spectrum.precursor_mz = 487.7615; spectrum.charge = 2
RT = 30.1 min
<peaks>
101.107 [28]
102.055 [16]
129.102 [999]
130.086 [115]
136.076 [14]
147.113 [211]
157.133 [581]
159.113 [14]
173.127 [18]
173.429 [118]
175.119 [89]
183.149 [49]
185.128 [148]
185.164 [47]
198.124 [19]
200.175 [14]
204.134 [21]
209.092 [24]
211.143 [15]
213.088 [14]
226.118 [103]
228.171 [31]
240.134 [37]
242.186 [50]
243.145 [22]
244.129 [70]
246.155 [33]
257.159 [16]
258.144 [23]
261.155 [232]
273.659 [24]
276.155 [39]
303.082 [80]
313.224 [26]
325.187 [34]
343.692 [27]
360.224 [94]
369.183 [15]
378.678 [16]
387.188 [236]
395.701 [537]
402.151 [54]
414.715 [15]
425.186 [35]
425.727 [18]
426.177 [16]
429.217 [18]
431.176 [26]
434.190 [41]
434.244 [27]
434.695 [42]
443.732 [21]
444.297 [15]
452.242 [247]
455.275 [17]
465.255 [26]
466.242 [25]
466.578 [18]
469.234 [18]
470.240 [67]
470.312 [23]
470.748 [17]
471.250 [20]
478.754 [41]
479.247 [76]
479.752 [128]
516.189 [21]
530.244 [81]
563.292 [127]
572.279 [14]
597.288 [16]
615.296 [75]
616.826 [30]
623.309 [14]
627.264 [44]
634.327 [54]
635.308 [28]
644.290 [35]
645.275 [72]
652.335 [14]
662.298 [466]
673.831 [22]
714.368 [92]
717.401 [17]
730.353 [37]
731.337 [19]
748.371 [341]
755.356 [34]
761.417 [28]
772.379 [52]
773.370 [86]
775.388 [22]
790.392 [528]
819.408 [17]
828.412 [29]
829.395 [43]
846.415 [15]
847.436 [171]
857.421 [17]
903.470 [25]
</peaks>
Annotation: none made
Sequence: no peptide assigned
Measured neutral mass: 973.508 Da

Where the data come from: The sample: material: cell lysate; treatment: vehicle (DMSO); time: 4 h. Protease for the digest: trypsin. Acquired on Orbitrap Fusion.